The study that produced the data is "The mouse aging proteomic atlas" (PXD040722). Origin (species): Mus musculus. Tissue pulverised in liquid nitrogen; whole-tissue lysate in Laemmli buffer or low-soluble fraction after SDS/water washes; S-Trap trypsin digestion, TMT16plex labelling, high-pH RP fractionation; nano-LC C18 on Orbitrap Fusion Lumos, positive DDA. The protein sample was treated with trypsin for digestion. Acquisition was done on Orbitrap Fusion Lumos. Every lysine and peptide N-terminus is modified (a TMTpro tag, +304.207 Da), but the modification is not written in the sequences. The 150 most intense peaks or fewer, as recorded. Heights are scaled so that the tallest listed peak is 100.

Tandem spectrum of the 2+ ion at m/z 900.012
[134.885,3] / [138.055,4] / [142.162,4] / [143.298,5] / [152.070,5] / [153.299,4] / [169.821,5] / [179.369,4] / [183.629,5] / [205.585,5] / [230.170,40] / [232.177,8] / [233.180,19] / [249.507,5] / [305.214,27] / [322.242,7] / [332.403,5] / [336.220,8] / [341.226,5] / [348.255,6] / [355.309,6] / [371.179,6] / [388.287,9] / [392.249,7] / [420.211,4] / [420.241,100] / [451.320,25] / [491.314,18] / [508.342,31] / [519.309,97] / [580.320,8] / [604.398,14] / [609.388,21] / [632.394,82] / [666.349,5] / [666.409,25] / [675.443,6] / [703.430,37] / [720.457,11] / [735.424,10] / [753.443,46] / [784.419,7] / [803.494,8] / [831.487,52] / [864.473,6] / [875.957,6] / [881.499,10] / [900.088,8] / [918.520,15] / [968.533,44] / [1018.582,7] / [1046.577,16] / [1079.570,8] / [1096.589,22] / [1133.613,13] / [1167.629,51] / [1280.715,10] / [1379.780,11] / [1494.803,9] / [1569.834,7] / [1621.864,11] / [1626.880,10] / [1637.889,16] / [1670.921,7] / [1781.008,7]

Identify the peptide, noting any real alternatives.
* DVIAQSQSGTGK, 99%

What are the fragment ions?
305.214,tag ion
392.249,a1
420.241,b1
451.320,y1
491.314,a2
508.342,y2
519.309,b2
604.398,a3
609.388,y3
632.394,b3
666.409,y4
703.430,b4
735.424,y5-18
753.443,y5
803.494,a5
831.487,b5
864.473,y6-17
881.499,y6
918.520,b6
968.533,y7
1018.582,a7
1046.577,b7
1079.570,y8-17
1096.589,y8
1133.613,b8
1167.629,y9
1280.715,y10
1379.780,y11

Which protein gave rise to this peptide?
Eukaryotic initiation factor 4A-III (Eif4a3, Q91VC3), residues 77 to 88 (other genes whose proteins hold it: 2).

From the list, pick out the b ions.
b1, b2, b3, b4, b5, b6, b7 and b8.